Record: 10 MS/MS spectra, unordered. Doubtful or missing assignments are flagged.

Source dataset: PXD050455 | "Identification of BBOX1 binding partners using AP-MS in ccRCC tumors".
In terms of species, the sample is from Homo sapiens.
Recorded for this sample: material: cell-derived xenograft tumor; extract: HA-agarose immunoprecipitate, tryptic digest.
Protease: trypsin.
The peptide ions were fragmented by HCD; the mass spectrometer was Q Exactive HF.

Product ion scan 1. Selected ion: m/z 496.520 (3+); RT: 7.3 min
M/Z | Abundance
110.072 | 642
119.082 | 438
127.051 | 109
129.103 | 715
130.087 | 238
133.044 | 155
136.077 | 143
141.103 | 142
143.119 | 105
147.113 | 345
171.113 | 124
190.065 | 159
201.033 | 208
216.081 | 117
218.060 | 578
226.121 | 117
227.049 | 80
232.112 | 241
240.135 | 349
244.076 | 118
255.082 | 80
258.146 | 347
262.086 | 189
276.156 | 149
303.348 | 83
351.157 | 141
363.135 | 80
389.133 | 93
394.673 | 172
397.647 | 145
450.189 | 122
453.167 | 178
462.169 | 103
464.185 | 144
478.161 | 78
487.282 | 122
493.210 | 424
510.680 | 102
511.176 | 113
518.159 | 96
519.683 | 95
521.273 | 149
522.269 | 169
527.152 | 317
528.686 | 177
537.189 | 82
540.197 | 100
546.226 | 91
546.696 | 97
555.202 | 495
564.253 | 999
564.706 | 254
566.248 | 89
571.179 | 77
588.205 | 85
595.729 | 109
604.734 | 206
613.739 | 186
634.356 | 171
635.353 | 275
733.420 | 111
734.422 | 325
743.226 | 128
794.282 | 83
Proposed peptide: TC[Carbamidomethyl]VADESHAGC[Carbamidomethyl]EK plus an aluminium ion in place of three protons (+23.958 Da), site not determined (confidence 0.90)
Protein's organism: Bos taurus
Labelled peaks: [(147.113, "y1"), (276.156, "y2"), (493.210, "y4"), (564.253, "y5"), (351.157, "y6²⁺"), (394.673, "y7²⁺"), (528.686, "y9²⁺"), (613.739, "y11²⁺"), (262.086, "b2"), (129.103, "y1-H2O"), (130.087, "y1-NH3"), (258.146, "y2-H2O"), (462.169, "y8-H2O²⁺"), (519.683, "y9-H2O²⁺"), (555.202, "y10-H2O²⁺"), (604.734, "y11-H2O²⁺"), (244.076, "b2-H2O"), (110.072, "imm(H)"), (133.044, "imm(C(cam))")]

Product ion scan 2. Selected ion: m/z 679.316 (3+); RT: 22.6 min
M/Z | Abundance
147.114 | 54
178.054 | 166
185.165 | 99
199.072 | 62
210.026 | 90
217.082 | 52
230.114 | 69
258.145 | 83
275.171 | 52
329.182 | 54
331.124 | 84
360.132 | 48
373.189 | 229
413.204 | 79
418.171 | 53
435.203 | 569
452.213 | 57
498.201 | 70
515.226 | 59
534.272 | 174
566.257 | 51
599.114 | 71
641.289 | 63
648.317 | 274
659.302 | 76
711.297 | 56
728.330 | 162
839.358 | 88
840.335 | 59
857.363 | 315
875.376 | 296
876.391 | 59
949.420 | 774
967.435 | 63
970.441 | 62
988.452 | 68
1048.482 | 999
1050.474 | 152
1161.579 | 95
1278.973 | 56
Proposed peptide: QTVTGGDSEIVD[Dehydrated]GFNVC[Carbamidomethyl]QK (confidence 0.85) / another sequence or form (confidence 0.15)
Calculated monoisotopic mass: 2034.9317 Da
Protein's organism: Homo sapiens
Order not shown by the fragments: Q1-T2, T4-D7, S8-E9, D12-F14
Labelled peaks: [(147.114, "y1"), (275.171, "y2"), (435.203, "y3"), (534.272, "y4"), (648.317, "y5"), (949.420, "y8"), (1048.482, "y9"), (1161.579, "y10"), (230.114, "b2"), (329.182, "b3"), (659.302, "b7"), (875.376, "b9"), (988.452, "b10"), (258.145, "y2-NH3"), (418.171, "y3-NH3"), (413.204, "b4-NH3"), (641.289, "b7-H2O"), (728.330, "b8-H2O"), (857.363, "b9-H2O"), (970.441, "b10-H2O"), (199.072, "internal SE-H2O"), (217.082, "internal SE"), (331.124, "internal TGGD")]

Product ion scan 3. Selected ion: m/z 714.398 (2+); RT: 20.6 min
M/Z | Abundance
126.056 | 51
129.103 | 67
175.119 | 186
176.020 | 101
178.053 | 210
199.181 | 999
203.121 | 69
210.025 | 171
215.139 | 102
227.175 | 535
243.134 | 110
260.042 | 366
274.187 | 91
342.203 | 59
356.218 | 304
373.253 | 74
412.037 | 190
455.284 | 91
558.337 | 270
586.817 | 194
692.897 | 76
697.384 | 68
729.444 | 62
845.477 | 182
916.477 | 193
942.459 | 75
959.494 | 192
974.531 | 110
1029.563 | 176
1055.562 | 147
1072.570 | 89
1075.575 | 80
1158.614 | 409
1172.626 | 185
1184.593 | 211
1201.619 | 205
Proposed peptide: IIELDDK[Carbamyl]GQVVR (confidence 0.90)
Calculated monoisotopic mass: 1426.7780 Da
Protein's organism: Homo sapiens
Order not shown by the fragments: G8-Q9
Labelled peaks: [(175.119, "y1"), (274.187, "y2"), (373.253, "y3"), (558.337, "y5"), (729.444, "y6"), (959.494, "y8"), (1072.570, "y9"), (1201.619, "y10"), (227.175, "b2"), (356.218, "b3"), (942.459, "y8-NH3"), (1184.593, "y10-NH3"), (199.181, "a2"), (215.139, "internal IE-CO"), (243.134, "internal IE")]

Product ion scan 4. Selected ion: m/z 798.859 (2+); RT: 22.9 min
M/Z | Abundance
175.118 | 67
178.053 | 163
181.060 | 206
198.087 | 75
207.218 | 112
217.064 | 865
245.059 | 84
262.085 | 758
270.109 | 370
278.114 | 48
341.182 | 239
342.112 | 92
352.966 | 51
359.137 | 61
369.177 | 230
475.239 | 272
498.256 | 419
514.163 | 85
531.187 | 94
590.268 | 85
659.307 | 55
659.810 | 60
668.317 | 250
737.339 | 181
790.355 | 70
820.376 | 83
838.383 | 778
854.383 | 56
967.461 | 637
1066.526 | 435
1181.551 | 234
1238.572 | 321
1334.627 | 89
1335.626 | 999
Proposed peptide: not identified

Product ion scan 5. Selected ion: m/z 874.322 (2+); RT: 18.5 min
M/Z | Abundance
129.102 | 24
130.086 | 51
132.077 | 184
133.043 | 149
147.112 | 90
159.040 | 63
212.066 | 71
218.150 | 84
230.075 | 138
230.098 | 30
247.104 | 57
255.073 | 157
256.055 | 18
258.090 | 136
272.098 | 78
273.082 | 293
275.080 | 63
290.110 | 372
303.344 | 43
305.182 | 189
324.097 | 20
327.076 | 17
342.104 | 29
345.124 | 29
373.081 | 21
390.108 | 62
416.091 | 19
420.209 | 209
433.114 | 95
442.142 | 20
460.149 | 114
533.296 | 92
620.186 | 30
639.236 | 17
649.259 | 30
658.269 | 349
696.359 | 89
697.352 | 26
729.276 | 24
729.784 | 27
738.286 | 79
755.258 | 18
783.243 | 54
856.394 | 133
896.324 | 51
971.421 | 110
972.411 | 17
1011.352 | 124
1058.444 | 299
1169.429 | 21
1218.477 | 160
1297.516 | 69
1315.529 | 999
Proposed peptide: [Carbamyl]-DNC[Carbamidomethyl]PC[Carbamidomethyl]SDC[Carbamidomethyl]YLDSAK (confidence 0.75) / another sequence or form (confidence 0.25)
Labelled peaks: [(147.112, "y1"), (218.150, "y2"), (305.182, "y3"), (420.209, "y4"), (533.296, "y5"), (696.359, "y6"), (856.394, "y7"), (971.421, "y8"), (1058.444, "y9"), (1218.477, "y10"), (1315.529, "y11"), (658.269, "y11²⁺"), (738.286, "y12²⁺"), (159.040, "b1"), (273.082, "b2"), (433.114, "b3"), (129.102, "y1-H2O"), (130.086, "y1-NH3"), (1297.516, "y11-H2O"), (649.259, "y11-H2O²⁺"), (729.276, "y12-H2O²⁺"), (255.073, "b2-H2O"), (256.055, "b2-NH3"), (416.091, "b3-NH3"), (230.098, "internal C[Carbamidomethyl]P-CO"), (258.090, "internal C[Carbamidomethyl]P"), (275.080, "internal NC[Carbamidomethyl]"), (345.124, "internal PC[Carbamidomethyl]S"), (460.149, "internal PC[Carbamidomethyl]SD"), (783.243, "internal PC[Carbamidomethyl]SDC[Carbamidomethyl]Y"), (133.043, "imm(C(cam))"), (729.784, "y12-H2O²⁺ iso1")]

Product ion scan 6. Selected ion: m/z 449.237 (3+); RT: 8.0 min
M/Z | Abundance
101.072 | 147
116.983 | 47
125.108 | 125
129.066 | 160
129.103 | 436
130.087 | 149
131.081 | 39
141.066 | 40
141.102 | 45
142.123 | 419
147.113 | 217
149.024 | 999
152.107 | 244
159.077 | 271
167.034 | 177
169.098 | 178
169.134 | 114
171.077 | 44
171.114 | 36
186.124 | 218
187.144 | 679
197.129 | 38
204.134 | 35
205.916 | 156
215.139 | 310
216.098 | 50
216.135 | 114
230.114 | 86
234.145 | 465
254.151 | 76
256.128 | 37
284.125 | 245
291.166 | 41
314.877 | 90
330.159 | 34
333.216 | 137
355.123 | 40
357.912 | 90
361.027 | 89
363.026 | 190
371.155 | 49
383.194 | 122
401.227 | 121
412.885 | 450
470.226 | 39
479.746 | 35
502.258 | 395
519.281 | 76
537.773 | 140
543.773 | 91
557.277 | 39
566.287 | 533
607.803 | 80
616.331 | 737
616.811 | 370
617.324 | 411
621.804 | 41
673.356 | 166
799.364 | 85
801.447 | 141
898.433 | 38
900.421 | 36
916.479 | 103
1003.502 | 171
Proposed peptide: LTGASDK[Carbamidomethyl]PGEVSK (confidence 0.70) / another sequence or form (confidence 0.30)
Labelled peaks: [(147.113, "y1"), (234.145, "y2"), (333.216, "y3"), (519.281, "y5"), (616.331, "y6"), (801.447, "y7"), (401.227, "y7²⁺"), (916.479, "y8"), (1003.502, "y9"), (502.258, "y9²⁺"), (537.773, "y10²⁺"), (566.287, "y11²⁺"), (616.811, "y12²⁺"), (215.139, "b2"), (129.103, "y1-H2O"), (130.087, "y1-NH3"), (216.135, "y2-H2O"), (557.277, "y11-H2O²⁺"), (607.803, "y12-H2O²⁺"), (197.129, "b2-H2O"), (254.151, "b3-H2O"), (187.144, "a2"), (673.356, "p²⁺"), (101.072, "internal GA-CO"), (129.066, "internal GA"), (131.081, "internal TG-CO"), (141.066, "internal TG-H2O"), (159.077, "internal TG"), (216.098, "internal GAS"), (230.114, "internal TGA"), (284.125, "internal PGE"), (383.194, "internal PGEV"), (470.226, "internal PGEVS")]

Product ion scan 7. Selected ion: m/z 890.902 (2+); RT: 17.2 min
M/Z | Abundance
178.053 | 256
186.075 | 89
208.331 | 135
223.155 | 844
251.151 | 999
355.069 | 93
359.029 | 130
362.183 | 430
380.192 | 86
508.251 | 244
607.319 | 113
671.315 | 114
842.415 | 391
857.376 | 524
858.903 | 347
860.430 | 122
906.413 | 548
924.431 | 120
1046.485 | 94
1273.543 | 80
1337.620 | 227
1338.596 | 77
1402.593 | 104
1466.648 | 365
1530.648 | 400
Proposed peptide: HLEGAYADW[Oxidation]DVVM[Oxidation]SR (confidence 0.70) / another sequence or form (confidence 0.30)
Labelled peaks: [(607.319, "y5"), (924.431, "y7"), (1530.648, "y13"), (251.151, "b2"), (380.192, "b3"), (508.251, "b5"), (671.315, "b6"), (857.376, "b8"), (1273.543, "b11"), (860.430, "y7-CH4SO"), (906.413, "y7-H2O"), (1046.485, "y9-CH4SO"), (1466.648, "y13-CH4SO"), (362.183, "b3-H2O"), (223.155, "a2"), (858.903, "p-CH4SO²⁺")]

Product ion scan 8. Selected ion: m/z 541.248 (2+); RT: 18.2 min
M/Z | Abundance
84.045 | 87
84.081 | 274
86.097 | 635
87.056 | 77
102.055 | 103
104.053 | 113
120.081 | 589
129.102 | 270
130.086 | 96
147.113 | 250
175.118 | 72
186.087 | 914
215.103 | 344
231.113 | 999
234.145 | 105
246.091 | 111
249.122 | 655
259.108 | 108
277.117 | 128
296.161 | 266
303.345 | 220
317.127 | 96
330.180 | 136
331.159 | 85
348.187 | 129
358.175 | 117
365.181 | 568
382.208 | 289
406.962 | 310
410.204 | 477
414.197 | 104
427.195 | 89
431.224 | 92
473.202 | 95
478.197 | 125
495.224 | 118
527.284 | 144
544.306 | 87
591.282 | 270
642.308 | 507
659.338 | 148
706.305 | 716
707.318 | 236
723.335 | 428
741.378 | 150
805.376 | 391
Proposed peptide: unidentified

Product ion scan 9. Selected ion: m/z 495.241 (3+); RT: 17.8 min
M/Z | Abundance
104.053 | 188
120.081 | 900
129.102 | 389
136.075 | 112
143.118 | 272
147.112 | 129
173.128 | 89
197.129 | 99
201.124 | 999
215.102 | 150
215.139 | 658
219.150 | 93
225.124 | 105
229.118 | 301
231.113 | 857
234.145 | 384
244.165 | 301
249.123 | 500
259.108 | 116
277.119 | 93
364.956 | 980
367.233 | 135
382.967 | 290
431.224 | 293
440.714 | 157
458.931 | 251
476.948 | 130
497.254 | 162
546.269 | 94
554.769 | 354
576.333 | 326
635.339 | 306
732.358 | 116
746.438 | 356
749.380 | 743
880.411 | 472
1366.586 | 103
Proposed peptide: EFVDLMNSK[Carbamidomethyl]ESK (confidence 0.55) / EFVDLMNSKE[Carbamidomethyl]SK (confidence 0.20) / another sequence or form (confidence 0.25)
Labelled peaks for the leading candidate: [(147.112, "y1"), (234.145, "y2"), (635.339, "y5"), (749.380, "y6"), (880.411, "y7"), (440.714, "y7²⁺"), (497.254, "y8²⁺"), (554.769, "y9²⁺"), (277.119, "b2"), (129.102, "y1-H2O"), (732.358, "y6-NH3"), (259.108, "b2-H2O"), (249.123, "a2"), (104.053, "imm(M)"), (120.081, "imm(F)")]

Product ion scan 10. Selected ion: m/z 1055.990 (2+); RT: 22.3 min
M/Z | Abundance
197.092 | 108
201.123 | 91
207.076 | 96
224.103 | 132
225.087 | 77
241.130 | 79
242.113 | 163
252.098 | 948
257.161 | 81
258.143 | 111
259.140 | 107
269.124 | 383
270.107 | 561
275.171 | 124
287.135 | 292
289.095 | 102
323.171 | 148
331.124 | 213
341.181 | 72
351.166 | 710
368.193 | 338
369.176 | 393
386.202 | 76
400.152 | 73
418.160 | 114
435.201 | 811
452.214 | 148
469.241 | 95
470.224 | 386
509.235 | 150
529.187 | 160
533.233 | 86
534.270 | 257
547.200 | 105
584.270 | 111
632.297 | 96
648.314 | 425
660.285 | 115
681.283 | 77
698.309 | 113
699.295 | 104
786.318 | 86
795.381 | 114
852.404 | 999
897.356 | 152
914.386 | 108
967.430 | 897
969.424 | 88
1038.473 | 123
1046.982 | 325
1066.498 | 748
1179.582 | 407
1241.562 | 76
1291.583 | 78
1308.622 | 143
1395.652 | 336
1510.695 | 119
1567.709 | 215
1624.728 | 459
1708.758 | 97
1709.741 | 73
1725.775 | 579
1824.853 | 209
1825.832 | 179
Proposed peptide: no reliable match